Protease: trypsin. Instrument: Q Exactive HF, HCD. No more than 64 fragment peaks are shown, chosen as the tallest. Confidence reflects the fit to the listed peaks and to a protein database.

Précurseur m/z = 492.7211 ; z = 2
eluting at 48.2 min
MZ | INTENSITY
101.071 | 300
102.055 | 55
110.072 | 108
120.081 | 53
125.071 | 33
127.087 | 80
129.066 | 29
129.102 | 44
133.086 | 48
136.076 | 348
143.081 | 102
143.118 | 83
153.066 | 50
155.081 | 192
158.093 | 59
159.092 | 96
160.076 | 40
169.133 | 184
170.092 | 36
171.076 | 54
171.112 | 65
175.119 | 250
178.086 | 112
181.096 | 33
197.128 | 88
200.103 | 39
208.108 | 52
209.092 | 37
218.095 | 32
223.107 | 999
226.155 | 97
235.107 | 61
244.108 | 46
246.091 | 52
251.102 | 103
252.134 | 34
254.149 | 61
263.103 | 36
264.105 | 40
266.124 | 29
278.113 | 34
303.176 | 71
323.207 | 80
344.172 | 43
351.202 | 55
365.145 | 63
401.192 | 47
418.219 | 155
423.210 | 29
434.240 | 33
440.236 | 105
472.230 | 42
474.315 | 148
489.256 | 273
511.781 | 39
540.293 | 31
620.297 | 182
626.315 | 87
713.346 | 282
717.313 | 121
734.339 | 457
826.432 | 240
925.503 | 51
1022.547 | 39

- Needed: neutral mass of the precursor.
  Neutral mass = 2 × (m/z − 1.00728) = 983.428 Da.

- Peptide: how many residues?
  Residue count: 8.

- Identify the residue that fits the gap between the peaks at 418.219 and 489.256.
  gap=71.037; residue=alanine (A); residue mass=71.037

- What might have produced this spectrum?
  SYNMAGWR (very high, 99%)

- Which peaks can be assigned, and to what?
  101.071 -> int(AG-CO); 129.066 -> int(AG); 136.076 -> immonium Y; 158.093 -> y1-NH3+; 159.092 -> immonium W; 175.119 -> y1+; 218.095 -> int(NM-CO); 223.107 -> a2+; 244.108 -> int(GW); 246.091 -> int(NM); 251.102 -> b2+; 278.113 -> int(YN); 344.172 -> y2-NH3+; 365.145 -> b3+; 401.192 -> y3-NH3+; 418.219 -> y3+; 472.230 -> y4-NH3+; 489.256 -> y4+; 620.297 -> y5+; 717.313 -> y6-NH3+; 734.339 -> y6+

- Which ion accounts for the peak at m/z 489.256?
  Assignment for m/z 489.256: y4+, i.e. the last 4 residues (AGWR), charge 1+.

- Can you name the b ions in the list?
  b2 and b3.